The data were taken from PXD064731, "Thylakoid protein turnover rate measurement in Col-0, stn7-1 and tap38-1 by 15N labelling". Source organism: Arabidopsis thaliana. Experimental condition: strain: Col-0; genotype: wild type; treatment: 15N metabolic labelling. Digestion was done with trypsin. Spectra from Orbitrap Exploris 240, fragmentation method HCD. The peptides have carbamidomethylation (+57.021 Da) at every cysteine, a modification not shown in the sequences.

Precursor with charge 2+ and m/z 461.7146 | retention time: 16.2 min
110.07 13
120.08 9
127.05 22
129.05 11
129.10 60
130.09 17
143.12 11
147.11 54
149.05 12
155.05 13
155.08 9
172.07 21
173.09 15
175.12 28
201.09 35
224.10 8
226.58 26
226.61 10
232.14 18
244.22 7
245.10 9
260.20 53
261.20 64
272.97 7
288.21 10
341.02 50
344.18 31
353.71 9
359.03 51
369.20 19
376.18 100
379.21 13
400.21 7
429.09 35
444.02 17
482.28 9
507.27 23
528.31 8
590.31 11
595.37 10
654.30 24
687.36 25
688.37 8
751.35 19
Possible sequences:
1. GNPM[+15.9949]QFGR 0.99
Calculated mass: 921.4127 Da; Explained intensity: 33%; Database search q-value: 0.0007; Neutral mass: 921.415 Da
Ion assignments: F immonium 120.08, b2-NH3 155.05, b2 172.07, y1 175.12, y2 232.14, y6-CH4SO^2 344.18, y6^2 376.18, y3 379.21, y4 507.27, y5-CH4SO 590.31, y5 654.30, y6-CH4SO 687.36, y6 751.35